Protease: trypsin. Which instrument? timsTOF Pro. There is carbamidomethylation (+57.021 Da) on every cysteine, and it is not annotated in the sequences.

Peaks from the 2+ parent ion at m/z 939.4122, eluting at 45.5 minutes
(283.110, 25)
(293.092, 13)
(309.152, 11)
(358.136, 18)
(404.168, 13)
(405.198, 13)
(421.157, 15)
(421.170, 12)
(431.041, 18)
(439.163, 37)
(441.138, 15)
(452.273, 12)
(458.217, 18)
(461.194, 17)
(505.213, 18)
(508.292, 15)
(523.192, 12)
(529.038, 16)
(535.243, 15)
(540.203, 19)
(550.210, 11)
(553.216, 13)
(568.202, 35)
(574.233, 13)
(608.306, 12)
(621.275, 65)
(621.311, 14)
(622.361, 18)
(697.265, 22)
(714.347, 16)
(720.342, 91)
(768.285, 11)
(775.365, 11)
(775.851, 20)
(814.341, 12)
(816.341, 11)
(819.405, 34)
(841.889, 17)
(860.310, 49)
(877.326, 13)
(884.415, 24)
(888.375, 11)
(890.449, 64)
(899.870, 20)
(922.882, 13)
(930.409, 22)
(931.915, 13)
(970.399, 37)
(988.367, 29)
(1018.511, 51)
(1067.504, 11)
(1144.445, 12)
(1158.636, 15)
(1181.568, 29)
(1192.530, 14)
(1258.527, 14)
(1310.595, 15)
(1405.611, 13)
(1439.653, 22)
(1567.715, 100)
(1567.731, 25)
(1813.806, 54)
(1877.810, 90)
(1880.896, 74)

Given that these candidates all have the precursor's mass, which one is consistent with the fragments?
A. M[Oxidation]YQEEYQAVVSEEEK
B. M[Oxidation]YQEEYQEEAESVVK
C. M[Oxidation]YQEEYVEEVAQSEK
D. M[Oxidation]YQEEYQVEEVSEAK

It's A: M[Oxidation]YQEEYQAVVSEEEK. b and y ions with a match: 14 for A, 11 for B, 9 for C and 11 for D.

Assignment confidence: high, 99%
Matched peaks: 1567.72 [y13] | 720.34 [y6] | 1877.81 [precursor] | 621.28 [y5] | 890.45 [y8] | 1018.51 [y9] | 860.31 [b6] | 439.16 [b3] | 568.20 [b4] | 819.41 [y7] | 1181.57 [y10] | 988.37 [b7] | 283.11 [a2] | 930.41 [precursor-H2O++] | 1439.65 [y12] | 775.85 [y13-NH3++] | 421.16 [b3-H2O] | 1310.60 [y11] | 293.09 [b2-H2O] | 405.20 [y3] | 421.17 [YQE internal] | 550.21 [YQEE internal] | 775.37 [y13-H2O++]